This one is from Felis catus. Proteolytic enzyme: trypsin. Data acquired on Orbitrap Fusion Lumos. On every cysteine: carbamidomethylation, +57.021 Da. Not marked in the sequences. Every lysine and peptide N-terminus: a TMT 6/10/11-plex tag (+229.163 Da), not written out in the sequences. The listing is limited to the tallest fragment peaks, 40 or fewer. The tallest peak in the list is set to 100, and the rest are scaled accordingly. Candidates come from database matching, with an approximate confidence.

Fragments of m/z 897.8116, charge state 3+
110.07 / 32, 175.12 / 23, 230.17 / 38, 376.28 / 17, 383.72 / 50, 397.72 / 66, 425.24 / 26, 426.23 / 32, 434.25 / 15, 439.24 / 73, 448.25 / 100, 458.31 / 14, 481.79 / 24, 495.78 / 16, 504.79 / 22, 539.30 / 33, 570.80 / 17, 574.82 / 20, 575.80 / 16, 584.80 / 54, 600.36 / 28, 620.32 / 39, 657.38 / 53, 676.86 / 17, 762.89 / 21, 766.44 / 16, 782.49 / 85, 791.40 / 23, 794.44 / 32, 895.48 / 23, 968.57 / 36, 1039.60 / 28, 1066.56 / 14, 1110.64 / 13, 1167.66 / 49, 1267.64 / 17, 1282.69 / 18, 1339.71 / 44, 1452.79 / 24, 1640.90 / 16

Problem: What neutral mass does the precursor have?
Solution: Computed: 2690.413 Da. Method: (m/z − 1.00728) × 3.

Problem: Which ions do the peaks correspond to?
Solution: y1 +R (175.12), y4 +GLI (458.31), y7 +PVQ (782.49), y8 +W (968.57), y9 +A (1039.60), y10 +A (1110.64), y11 +G (1167.66), y12 +D (1282.69), y13 +G (1339.71), y14 +L (1452.79), b3 +QIE (600.36), b4 +G (657.38), b5 +H (794.44), b5^2+ (397.72), b6 +T (895.48), b6^2+ (448.25), b7^2+ +I (504.79), b8^2+ +C (584.80), b9^2+ +A (620.32), b10^2+ +L (676.86), b12^2+ +GD (762.89), b13^2+ +G (791.40), b6-H2O^2+ (439.24), b7-H2O^2+ (495.78), b8-H2O^2+ (575.80), a5 (766.44), immonium H (110.07), cleaved tag (230.17)

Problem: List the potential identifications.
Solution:
1. QIEGHTICALGDGAAWPVQGLIR, probability 98%